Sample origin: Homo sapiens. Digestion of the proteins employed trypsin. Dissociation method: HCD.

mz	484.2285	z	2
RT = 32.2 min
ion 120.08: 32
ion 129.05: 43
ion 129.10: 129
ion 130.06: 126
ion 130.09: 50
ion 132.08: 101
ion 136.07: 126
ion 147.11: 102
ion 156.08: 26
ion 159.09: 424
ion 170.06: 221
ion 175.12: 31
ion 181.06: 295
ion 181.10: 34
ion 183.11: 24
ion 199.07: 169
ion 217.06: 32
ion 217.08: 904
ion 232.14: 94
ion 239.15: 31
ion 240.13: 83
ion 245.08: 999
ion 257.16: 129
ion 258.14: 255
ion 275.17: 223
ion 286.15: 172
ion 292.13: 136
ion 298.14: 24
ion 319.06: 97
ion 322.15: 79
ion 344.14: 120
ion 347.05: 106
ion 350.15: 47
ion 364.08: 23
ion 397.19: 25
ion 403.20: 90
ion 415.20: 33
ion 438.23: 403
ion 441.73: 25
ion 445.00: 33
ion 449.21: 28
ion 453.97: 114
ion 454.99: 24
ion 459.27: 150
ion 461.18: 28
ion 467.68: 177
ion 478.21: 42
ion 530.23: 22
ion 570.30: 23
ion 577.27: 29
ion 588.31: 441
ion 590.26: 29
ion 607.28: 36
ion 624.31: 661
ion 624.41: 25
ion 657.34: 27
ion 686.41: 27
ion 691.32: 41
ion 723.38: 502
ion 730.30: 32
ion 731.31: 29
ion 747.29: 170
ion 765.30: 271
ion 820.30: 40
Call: N[Deamidated]EVWYQK, 99%
Mods: deamidation on N1
Chemical formula: C45H62N10O14
Monoisotopic mass: 966.4447 Da
Precursor mass error: -2.3 ppm
Intensity explained: 62%
Backbone bonds with an ion: 5 of 6
From protein: DNA-directed primase/polymerase protein (PRIMPOL, Q96LW4)
Location: 439-445
Stretches of unproven order: N1-E2
Peak labels:
ion	m/z
b2	245.08
a2	217.08
y4	624.31
y5	723.38
imm(W)	159.09
y3	438.23
y2-NH3	258.14
y2	275.17
int(VW)	286.15
int(YQ)	292.13
y2-H2O	257.16
y1-H2O	129.10
imm(Y)	136.07
b3	344.14
y1	147.11
int(WY-CO)	322.15
y1-NH3	130.09
int(WY)	350.15
int(WYQ)	478.21
y4-NH3	607.28
int(VWYQ)	577.27
b4	530.23